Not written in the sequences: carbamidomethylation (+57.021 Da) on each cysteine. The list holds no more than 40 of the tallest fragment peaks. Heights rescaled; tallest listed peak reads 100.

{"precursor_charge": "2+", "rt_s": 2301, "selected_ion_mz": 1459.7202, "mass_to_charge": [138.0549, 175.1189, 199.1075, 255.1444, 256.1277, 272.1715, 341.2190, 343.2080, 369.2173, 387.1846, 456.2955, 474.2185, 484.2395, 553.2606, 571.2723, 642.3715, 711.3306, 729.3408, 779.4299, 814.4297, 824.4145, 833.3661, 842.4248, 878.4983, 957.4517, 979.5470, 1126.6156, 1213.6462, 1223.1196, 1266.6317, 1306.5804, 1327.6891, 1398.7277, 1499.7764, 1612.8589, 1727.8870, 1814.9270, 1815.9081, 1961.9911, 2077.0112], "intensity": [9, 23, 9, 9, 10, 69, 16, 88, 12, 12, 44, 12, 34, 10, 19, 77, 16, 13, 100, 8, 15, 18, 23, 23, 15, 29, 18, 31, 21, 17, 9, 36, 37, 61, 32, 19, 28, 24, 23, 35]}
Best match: TGLDSPTGIDFSDITANSFTVHWIAPR [0.99]
Chemical formula: C131H196N34O42; Calculated monoisotopic mass: 2917.4246 Da; Mass error: +0.4 ppm; Backbone bonds with an ion: 22 of 26; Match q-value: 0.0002; Organism: Homo sapiens; Precursor neutral mass: 2917.426 Da
Peaks accounted for: y1 at 175.1189, PT internal at 199.1075, y2-NH3 at 255.1444, PTG internal at 256.1277, y2 at 272.1715, y3 at 343.2080, b4 at 387.1846, y4 at 456.2955, b5 at 474.2185, PTGID internal at 484.2395, b6-H2O at 553.2606, b6 at 571.2723, y5 at 642.3715, b8-H2O at 711.3306, b8 at 729.3408, y6 at 779.4299, a9 at 814.4297, b9-H2O at 824.4145, b9 at 842.4248, y7 at 878.4983, b10 at 957.4517, y8 at 979.5470, y9 at 1126.6156, y10 at 1213.6462, y22^2 at 1223.1196, y23^2 at 1266.6317, b13 at 1306.5804, y11 at 1327.6891, y12 at 1398.7277, y13 at 1499.7764, y14 at 1612.8589, y15 at 1727.8870, y16 at 1814.9270, y17 at 1961.9911, y18 at 2077.0112

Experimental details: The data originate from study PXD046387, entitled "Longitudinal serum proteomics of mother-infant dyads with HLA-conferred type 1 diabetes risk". This one is from Homo sapiens. Conditions of this sample: material: serum; clinical group: HLA-conferred type 1 diabetes risk; time: time of delivery. Digestion protease: trypsin. Setup: Q Exactive HF, HCD.